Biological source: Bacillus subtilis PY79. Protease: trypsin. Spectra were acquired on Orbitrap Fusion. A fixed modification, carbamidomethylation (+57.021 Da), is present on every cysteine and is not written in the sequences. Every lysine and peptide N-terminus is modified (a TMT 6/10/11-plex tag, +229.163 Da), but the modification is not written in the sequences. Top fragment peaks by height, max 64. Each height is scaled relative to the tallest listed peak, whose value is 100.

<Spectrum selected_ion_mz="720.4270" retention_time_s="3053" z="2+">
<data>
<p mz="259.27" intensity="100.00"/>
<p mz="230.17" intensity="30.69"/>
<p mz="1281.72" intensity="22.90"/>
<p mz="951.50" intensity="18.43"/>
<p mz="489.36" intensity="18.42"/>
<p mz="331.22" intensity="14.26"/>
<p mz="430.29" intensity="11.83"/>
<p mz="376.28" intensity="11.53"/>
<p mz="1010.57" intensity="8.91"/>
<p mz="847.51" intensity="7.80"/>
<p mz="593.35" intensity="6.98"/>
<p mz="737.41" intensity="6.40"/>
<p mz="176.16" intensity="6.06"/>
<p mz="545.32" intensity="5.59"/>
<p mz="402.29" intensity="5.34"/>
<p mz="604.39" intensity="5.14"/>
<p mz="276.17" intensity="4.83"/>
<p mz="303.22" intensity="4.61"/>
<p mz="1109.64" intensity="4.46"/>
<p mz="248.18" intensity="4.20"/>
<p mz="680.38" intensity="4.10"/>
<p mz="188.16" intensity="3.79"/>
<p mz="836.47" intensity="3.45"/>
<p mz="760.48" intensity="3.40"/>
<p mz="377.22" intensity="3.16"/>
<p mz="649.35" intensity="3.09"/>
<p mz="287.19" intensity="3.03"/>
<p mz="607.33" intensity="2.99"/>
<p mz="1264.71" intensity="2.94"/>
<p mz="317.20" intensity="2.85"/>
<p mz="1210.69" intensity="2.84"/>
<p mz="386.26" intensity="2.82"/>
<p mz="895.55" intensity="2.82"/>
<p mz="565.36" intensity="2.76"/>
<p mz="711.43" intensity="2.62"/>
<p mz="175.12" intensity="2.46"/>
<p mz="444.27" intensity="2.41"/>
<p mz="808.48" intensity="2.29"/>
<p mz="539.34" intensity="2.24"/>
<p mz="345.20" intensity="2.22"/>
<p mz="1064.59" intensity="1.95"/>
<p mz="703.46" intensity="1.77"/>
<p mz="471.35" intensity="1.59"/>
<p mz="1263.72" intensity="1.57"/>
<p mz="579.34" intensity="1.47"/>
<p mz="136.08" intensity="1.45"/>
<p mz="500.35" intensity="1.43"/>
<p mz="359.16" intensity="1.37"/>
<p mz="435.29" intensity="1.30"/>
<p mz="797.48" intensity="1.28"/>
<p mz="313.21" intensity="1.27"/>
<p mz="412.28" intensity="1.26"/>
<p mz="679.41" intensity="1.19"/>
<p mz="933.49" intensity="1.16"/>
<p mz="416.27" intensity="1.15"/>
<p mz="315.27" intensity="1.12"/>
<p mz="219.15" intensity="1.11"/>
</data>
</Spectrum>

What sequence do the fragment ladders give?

Precursor record: m/z 720.4270 | charge 2+ | neutral mass 1438.839 Da.

y ions, from the C-terminus, starting at water plus a proton (19.018):
y1 376.28: +357.26 = K(+229.16)
y2 489.36: +113.08 = L/I
y3 604.39: +115.03 = D
y4 703.46: +99.07 = V
y5 760.48: +57.02 = G
y6 847.51: +87.03 = S
y7 1010.57: +163.06 = Y
y8 1109.64: +99.07 = V
From the last y ion up to MH+: 330.21 = T with the terminal +229.16

Series: b; read from: N-terminus; start: a proton (1.007):
b1 331.22: +330.21 = T with the terminal +229.16
b2 430.29: +99.07 = V
b3 593.35: +163.06 = Y
b4 680.38: +87.03 = S
b5 737.41: +57.03 = G
b6 836.47: +99.06 = V
b7 951.50: +115.03 = D
b8 1064.59: +113.09 = L/I
Last b ion to whole peptide (MH+, less water): 357.25 = K(+229.16)

The peptide that matches is TVYSGVDLK, with a calculated mass of 1438.844 Da. The steps do not tell L from I, so the letters chosen there are not shown by the ladders.

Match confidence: near certain, 99%
Peaks accounted for: 136.08 is imm(Y) | 230.17 is cleaved tag | 303.22 is a1 | 331.22 is b1 | 359.16 is internal SGVD | 376.28 is y1 | 402.29 is a2 | 412.28 is b2-H2O | 430.29 is b2 | 471.35 is y2-H2O | 489.36 is y2 | 565.36 is a3 | 593.35 is b3 | 604.39 is y3 | 680.38 is b4 | 703.46 is y4 | 711.43 is prec-H2O(2+) | 737.41 is b5 | 760.48 is y5 | 808.48 is a6 | 836.47 is b6 | 847.51 is y6 | 933.49 is b7-H2O | 951.50 is b7 | 1010.57 is y7 | 1064.59 is b8 | 1109.64 is y8